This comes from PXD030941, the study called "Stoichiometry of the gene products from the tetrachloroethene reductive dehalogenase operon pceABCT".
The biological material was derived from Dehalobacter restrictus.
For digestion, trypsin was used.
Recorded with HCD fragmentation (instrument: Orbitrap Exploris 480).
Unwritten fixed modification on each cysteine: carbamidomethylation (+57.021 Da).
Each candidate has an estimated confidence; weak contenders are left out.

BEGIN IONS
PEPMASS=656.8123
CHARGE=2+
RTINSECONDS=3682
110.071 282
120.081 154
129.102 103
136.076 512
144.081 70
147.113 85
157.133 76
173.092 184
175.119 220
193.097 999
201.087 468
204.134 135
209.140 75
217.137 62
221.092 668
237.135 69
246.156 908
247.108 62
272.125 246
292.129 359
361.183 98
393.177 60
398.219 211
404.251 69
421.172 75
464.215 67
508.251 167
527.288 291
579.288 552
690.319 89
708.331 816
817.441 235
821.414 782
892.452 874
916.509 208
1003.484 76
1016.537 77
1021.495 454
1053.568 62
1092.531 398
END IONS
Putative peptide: GYAEALEAFDAR
Estimated probability: 99%
PTMs: none; Chemical formula: C58H85N15O20; Matched intensity: 80%; Bond coverage: 10 of 11; Protein: Phosphopentomutase (deoB, A0A857DIV3); Organism: Dehalobacter restrictus; Precursor neutral mass: 1311.610 Da
Peak assignments: {"175.119": "y1", "246.156": "y2", "361.183": "y3", "508.251": "y4", "579.288": "y5", "708.331": "y6", "821.414": "y7", "892.452": "y8", "1021.495": "y9", "1092.531": "y10", "221.092": "b2", "292.129": "b3", "421.172": "b4", "690.319": "y6-H2O", "1003.484": "y9-H2O", "193.097": "a2", "393.177": "a4", "173.092": "int AE-CO", "201.087": "int AE", "272.125": "int AEA", "120.081": "Imm-F", "136.076": "Imm-Y"}